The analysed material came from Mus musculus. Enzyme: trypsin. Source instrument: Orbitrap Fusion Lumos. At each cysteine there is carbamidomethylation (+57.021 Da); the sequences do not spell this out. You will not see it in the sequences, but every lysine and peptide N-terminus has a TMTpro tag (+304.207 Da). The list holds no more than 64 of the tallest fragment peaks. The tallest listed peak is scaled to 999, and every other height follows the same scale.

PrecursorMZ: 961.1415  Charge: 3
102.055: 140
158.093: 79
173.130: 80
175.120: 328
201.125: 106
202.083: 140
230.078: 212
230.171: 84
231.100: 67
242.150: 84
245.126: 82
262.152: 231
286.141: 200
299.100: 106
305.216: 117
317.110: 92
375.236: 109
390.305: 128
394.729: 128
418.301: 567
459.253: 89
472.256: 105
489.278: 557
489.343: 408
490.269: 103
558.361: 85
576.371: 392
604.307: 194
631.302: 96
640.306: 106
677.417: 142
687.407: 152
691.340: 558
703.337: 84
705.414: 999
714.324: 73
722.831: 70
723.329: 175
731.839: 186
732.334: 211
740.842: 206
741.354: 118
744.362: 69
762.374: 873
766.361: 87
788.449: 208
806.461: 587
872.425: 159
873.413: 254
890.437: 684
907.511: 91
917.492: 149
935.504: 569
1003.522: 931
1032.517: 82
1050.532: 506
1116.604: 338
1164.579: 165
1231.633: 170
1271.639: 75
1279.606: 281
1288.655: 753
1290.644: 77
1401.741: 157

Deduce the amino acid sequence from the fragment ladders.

The precursor at m/z 961.1415 with charge 3+ has a neutral mass of 2880.403 Da.

y ladder from the C-terminus, baseline water + proton = 19.018:
y1 175.120: +156.102 = R
y2 262.152: +87.032 = S
y3 375.236: +113.084 = L/I
y4 489.278: +114.042 = N
y5 604.307: +115.029 = D
y6 691.340: +87.033 = S
y7 762.374: +71.034 = A
y8 890.437: +128.063 = Q
y9 1003.522: +113.085 = L/I
y10 1116.604: +113.082 = L/I
y11 1231.633: +115.029 = D
y12 1288.655: +57.022 = G
y13 1401.741: +113.086 = L/I
Subtracting the last y ion from MH+: 1479.67 = a stretch of undetermined residues

b series, N-terminal residue first, counted from a proton (1.007):
b1 418.301: +417.294 = L/I with the terminal +304.21
b2 489.343: +71.042 = A
b3 576.371: +87.028 = S
b4 705.414: +129.043 = E
b5 806.461: +101.047 = T
b6 935.504: +129.043 = E
b7 1050.532: +115.028 = D
b8 1164.579: +114.047 = N
b9 1279.606: +115.027 = D

Joining the ladders at b 1279.606 and y 1401.741: 201.07 = a gap consistent with N + S

So far the sequence reads LASETEDND(201.07 Da)LGDLLQASDNLSR, with masses in place of the unread parts. Each L may be isoleucine.

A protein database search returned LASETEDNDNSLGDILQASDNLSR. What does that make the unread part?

NS accounts for the 201.07 gap (calc. 201.075).
The whole peptide comes to 2880.391 Da, against 2880.403 measured.

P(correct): 0.99
Matched peaks: [(705.41, "b4"), (1003.52, "y9"), (762.37, "y7"), (1288.66, "y12"), (890.44, "y8"), (806.46, "b5"), (935.50, "b6"), (418.30, "b1"), (691.34, "y6"), (489.28, "y4"), (1050.53, "b7"), (489.34, "b2"), (576.37, "b3"), (1116.60, "y10"), (175.12, "y1"), (1279.61, "b9"), (873.41, "y8-NH3"), (262.15, "y2"), (230.08, "DN internal"), (788.45, "b5-H2O"), (286.14, "LGD internal"), (604.31, "y5"), (1231.63, "y11"), (1164.58, "b8"), (872.43, "y8-H2O"), (1401.74, "y13"), (687.41, "b4-H2O"), (917.49, "b6-H2O"), (677.42, "a4"), (202.08, "NS internal"), (102.06, "Imm-E"), (390.31, "a1"), (305.22, "intact tag"), (375.24, "y3"), (201.13, "SL internal"), (299.10, "DNS-H2O internal"), (472.26, "y4-NH3"), (317.11, "DNS internal"), (907.51, "a6"), (558.36, "b3-H2O"), (242.15, "LQ internal"), (245.13, "y2-NH3"), (1032.52, "b7-H2O"), (173.13, "SL-CO internal"), (158.09, "y1-NH3"), (1271.64, "y12-NH3"), (744.36, "y7-H2O"), (231.10, "ET internal")]